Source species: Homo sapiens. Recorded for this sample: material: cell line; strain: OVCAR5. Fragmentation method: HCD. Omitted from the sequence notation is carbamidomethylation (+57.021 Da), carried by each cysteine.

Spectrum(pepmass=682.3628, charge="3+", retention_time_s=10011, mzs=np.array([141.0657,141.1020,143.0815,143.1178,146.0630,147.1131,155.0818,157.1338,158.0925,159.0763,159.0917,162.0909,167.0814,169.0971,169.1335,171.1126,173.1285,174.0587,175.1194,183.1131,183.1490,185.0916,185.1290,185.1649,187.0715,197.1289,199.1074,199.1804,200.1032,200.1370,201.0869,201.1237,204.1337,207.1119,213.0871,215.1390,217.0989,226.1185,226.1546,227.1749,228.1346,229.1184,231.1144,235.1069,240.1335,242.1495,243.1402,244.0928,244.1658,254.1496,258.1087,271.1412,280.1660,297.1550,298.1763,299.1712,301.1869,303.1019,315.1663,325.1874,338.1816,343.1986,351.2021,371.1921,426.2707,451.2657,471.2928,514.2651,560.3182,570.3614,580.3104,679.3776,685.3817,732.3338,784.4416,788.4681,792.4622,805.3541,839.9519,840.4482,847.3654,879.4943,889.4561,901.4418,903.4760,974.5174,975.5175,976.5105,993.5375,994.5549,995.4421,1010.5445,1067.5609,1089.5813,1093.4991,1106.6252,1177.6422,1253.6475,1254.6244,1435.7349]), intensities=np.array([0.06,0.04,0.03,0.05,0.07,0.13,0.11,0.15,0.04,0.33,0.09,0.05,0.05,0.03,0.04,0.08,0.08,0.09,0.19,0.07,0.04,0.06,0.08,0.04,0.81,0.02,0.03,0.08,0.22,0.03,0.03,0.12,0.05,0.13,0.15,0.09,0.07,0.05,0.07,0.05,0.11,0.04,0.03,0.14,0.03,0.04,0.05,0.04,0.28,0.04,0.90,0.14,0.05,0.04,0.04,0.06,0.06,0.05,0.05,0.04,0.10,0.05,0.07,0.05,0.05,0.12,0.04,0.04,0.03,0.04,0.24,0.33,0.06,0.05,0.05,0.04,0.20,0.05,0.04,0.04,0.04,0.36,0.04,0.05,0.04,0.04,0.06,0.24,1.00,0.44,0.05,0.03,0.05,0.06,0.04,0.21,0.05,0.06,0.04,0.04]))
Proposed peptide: PNSQVRDAAINSLVEIYR
Certainty: very likely
Elemental formula: C88H145N27O29
Monoisotopic mass: 2044.0702 Da
Bonds covered: 10 of 17
Protein's organism: Homo sapiens
Ion assignments: 175.1194 -> y1 | 338.1816 -> y2 | 451.2657 -> y3 | 580.3104 -> y4 | 679.3776 -> y5 | 792.4622 -> y6 | 879.4943 -> y7 | 993.5375 -> y8 | 1106.6252 -> y9 | 974.5174 -> y17^2 | 158.0925 -> y1-NH3 | 975.5175 -> y8-H2O | 976.5105 -> y8-NH3 | 271.1412 -> a3 | 258.1087 -> int. DAA | 297.1550 -> int. SQV-H2O | 299.1712 -> int. AIN | 315.1663 -> int. SQV | 371.1921 -> int. DAAI